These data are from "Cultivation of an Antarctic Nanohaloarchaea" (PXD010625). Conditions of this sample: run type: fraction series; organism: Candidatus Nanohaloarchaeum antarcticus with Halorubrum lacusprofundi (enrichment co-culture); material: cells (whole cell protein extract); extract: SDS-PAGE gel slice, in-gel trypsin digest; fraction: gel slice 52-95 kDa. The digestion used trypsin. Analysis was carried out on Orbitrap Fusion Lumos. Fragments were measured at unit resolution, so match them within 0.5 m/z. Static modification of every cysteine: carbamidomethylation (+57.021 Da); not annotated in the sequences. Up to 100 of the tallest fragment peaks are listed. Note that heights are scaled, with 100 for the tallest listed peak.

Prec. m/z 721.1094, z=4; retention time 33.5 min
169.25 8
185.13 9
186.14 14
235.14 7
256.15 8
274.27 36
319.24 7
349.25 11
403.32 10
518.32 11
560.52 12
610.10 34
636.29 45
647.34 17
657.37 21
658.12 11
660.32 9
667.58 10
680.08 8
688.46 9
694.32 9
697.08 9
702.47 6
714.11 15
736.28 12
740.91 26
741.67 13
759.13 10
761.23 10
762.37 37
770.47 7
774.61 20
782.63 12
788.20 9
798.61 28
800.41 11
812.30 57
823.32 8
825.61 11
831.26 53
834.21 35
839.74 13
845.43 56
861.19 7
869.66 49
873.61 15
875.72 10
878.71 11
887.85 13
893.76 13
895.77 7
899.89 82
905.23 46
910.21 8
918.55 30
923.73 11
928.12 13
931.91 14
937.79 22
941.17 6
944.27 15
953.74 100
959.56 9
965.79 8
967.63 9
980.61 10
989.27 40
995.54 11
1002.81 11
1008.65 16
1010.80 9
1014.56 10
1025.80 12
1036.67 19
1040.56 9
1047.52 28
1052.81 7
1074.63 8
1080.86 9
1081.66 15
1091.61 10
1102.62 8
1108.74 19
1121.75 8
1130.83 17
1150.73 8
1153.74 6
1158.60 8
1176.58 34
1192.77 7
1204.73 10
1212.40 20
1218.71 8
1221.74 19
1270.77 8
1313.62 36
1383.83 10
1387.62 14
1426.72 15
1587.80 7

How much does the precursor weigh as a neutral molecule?
(m/z − 1.00728) × 4 = 2880.408 Da.

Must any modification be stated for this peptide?
Nope.

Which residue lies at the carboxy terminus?
Arginine, i.e. R.

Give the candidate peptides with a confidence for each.
ANYVIDRYLLPHLHEEGVDEEDVR
Chance of being right: 98%

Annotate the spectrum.
m/z 274.27: y_2 +VR
m/z 518.32: y_4 +ED
m/z 647.34: y_5 +E
m/z 762.37: y_6 +D
m/z 1047.52: y_9 +EGV
m/z 1176.58: y_10 +E
m/z 1313.62: y_11 +H
m/z 657.37: y_11++
m/z 1426.72: y_12 +L
m/z 714.11: y_12++
m/z 782.63: y_13++ +H
m/z 831.26: y_14++ +P
m/z 944.27: y_16++ +LL
m/z 1025.80: y_17++ +Y
m/z 812.30: y_20+++ +IDR
m/z 845.43: y_21+++ +V
m/z 899.89: y_22+++ +Y
m/z 937.79: y_23+++ +N
m/z 186.14: b_2 +AN
m/z 349.25: b_3 +Y
m/z 995.54: b_8
m/z 1108.74: b_9 +L
m/z 1221.74: b_10 +L
m/z 256.15: y_2-H2O
m/z 1158.60: y_10-H2O
m/z 169.25: b_2-NH3
m/z 1091.61: b_9-NH3
m/z 1204.73: b_10-NH3

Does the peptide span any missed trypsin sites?
Uncut after R7; total 1.